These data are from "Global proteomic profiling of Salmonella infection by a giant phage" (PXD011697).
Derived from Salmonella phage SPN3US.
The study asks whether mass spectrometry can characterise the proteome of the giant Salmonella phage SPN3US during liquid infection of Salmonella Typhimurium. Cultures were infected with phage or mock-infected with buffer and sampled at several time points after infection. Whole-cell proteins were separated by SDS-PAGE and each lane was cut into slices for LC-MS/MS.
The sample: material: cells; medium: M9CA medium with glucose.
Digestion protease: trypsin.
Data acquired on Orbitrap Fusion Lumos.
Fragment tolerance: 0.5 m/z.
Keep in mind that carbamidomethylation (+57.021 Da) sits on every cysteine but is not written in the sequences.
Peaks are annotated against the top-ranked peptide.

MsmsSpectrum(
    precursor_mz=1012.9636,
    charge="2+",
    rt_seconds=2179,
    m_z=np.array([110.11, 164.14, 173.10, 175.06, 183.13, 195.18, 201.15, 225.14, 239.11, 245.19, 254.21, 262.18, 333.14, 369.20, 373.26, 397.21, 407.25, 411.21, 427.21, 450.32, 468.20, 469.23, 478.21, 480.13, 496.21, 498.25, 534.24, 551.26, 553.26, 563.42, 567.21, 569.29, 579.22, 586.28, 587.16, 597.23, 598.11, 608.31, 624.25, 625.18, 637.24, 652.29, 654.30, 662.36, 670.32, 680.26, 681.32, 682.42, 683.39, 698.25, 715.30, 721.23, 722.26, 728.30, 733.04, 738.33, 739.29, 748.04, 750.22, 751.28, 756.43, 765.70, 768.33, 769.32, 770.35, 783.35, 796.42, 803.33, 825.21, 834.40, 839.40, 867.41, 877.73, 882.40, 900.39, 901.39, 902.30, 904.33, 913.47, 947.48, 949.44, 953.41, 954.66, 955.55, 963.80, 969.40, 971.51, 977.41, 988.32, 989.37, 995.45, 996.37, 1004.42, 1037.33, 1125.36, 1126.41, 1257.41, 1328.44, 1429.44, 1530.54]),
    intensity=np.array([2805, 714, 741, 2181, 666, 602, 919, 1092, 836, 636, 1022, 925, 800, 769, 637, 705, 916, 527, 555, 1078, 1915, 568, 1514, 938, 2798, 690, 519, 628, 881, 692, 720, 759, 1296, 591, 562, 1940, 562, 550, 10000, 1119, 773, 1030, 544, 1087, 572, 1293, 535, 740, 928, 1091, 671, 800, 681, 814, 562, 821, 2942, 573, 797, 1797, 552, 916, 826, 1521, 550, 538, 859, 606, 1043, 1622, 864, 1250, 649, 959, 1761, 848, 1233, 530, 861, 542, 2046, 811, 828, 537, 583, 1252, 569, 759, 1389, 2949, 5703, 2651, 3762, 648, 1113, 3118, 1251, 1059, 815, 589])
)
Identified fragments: 175.06 y1 | 262.18 y2 | 333.14 y3 | 567.21 y5 | 624.25 y6 | 738.33 y7 | 901.39 y8 | 988.32 y9 | 1125.36 y10 | 201.15 b2 | 597.23 b6 | 698.25 b7 | 769.32 b8 | 900.39 b9 | 1037.33 b10 | 721.23 y7-17 | 183.13 b2-18 | 254.21 b3-18 | 579.22 b6-18 | 680.26 b7-18 | 751.28 b8-18 | 882.40 b9-18 | 173.10 a2 | 468.20 a5 | 569.29 a6 | 670.32 a7 | 478.21 b5-18 or y4-18 | 496.21 y4 or b5 | 110.11 imm H | 598.11 b6 M+1 | 625.18 y6 M+1 | 681.32 b7-18 M+1 | 770.35 b8 M+1
Possible peptides:
* VTASHTTAMHSYNGAYASR (prob. 99%)
Mods: none
Calculated mass: 2023.9170 Da
Precursor error: -2.2 ppm
Bond coverage: 13 of 18
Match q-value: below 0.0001
Neutral mass: 2023.913 Da